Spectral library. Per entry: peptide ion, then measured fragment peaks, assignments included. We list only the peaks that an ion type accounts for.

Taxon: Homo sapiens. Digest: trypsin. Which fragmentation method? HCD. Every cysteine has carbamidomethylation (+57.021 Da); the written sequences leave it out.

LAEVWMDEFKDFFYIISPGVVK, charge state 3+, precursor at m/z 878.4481
1. [120.081,358] (imm(F))
2. [129.102,61] (y1-H2O+)
3. [136.075,229] (imm(Y))
4. [147.112,31] (y1+)
5. [155.081,29] (internal-PG)
6. [157.133,287] (a2+)
7. [159.091,48] (imm(W))
8. [185.128,464] (b2+)
9. [201.086,31] (internal-AE)
10. [201.122,55] (internal-IS)
11. [229.118,47] (internal-EV)
12. [246.181,131] (y2+)
13. [254.148,51] (internal-PGV)
14. [286.153,36] (internal-VW)
15. [300.155,42] (internal-AEV)
16. [311.137,34] (internal-FY)
17. [314.170,637] (b3+)
18. [341.183,30] (internal-SPGV)
19. [345.247,46] (y3+)
20. [353.219,110] (internal-PGVV)
21. [385.242,143] (y4-NH3+)
22. [402.271,43] (y4+)
23. [413.238,200] (b4+)
24. [415.199,34] (internal-EVW)
25. [499.322,760] (y5+)
26. [538.266,41] (internal-FKDF)
27. [568.344,36] (y6-H2O+)
28. [586.354,759] (y6+)
29. [599.314,98] (b5+)
30. [699.437,999] (y7+)
31. [730.353,50] (b6+)
32. [812.523,556] (y8+)
33. [974.436,44] (b8+)
34. [975.584,478] (y9+)
35. [1018.012,110] (y17++)
36. [1018.514,151] (y17++ 13C)
37. [1111.057,282] (y18++)
38. [1111.558,419] (y18++ 13C)
39. [1122.651,145] (y10+)
40. [1225.119,63] (y20++)
41. [1269.708,40] (y11+)
42. [1384.743,66] (y12+)
43. [1511.693,55] (b12+)
Conf.: almost certain, 99%